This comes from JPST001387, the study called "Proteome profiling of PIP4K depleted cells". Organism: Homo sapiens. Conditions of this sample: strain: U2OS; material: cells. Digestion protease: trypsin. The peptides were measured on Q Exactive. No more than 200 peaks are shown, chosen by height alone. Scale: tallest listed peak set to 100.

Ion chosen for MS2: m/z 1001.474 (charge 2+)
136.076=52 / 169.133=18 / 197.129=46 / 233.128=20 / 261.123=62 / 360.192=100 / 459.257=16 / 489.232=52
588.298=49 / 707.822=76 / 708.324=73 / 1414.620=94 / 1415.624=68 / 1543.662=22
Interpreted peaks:
  1414.620 y11
  707.822 y11++
  1543.662 y12
  197.129 b2
  360.192 b3
  459.257 b4
  588.298 b5
  169.133 a2
  233.128 int(PY-CO)
  261.123 int(PY)
  489.232 int(PYVE)
  136.076 Y immonium
  708.324 y11++ isotope
  1415.624 y11 isotope
Possible peptides:
* VPYVEPPEYEFFWGSR (prob. 0.90)
Elemental formula: C98H128N20O26
Theoretical neutral mass: 2000.9309 Da
Explained intensity: 100%
Backbone bonds with an ion: 4 of 15
Protein match: Necdin (NDN, Q99608)
Position in protein: 250-265
Protein's organism: Homo sapiens
Stretches of unproven order: V1-P2, P6-R16